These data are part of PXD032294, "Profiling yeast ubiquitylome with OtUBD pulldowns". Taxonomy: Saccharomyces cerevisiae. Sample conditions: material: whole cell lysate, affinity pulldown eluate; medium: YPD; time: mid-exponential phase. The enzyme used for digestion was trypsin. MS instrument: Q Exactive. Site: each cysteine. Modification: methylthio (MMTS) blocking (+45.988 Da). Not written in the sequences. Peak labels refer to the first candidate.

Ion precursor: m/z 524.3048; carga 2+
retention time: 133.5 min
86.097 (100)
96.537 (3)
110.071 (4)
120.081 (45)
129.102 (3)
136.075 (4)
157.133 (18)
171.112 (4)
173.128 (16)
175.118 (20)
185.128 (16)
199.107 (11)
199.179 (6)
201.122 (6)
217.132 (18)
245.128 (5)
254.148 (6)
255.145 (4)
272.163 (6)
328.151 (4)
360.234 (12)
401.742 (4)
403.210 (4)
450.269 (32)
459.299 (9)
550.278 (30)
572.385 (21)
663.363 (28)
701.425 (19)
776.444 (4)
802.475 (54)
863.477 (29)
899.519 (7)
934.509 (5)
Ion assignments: 86.097: L/I immonium, 120.081: F immonium, 550.278: y4, 863.477: y7, 663.363: y5, 175.118: y1, 157.133: a2, 173.128: int(SI-28), 185.128: b2, 254.148: b3-18, 272.163: b3, 201.122: int(SI), 934.509: y8, 403.210: y3, 255.145: y2-17
Ranked matches:
#1 LASILFMPR (secure, 99%)
Calculated monoisotopic mass: 1046.5947 Da | Mass error: +0.4 ppm | Protein: UPF0744 protein YSC83 (YSC83, P32792) | Residues: 177-185 | Residues the ladder does not order: M7-P8